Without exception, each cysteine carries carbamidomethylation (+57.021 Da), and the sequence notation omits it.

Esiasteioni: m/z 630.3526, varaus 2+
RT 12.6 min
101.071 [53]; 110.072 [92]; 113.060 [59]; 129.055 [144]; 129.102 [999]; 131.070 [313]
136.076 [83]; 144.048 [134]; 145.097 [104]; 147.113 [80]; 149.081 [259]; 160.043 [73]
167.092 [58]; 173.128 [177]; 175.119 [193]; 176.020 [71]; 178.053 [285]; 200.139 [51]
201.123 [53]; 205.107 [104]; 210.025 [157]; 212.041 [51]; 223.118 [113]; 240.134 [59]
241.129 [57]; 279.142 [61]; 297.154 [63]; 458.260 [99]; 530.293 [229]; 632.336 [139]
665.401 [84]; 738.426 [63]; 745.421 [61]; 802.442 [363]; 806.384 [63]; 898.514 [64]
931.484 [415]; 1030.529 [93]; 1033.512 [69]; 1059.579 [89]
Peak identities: y8 (931.484), y7 (802.442), y9++ (530.293), y1 (175.119), a2 (173.128), y5 (632.336), b4 (458.260), y9 (1059.579), y6 (745.421), immonium Q (101.071), b2 (201.123)
Peptide candidates: {"SLKEGLTVQER": 0.99}
PTMs: none
Formula: C53H94N16O19
Explained intensity: 32%
Bond coverage: 6 of 10
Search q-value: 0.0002
Neutral mass: 1258.691 Da
Order not fixed by the main ion series: S1-L2, T7-E10

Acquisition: The sample was prepared from Mus musculus. Sample details: strain: C57BL/6; material: testis lysate; treatment: anti-TSSK2 immunoprecipitation; extract: co-immunoprecipitation on Protein G beads. Digestion of the proteins employed trypsin. The mass spectrometer used was Q Exactive HF, with HCD as the fragmentation method.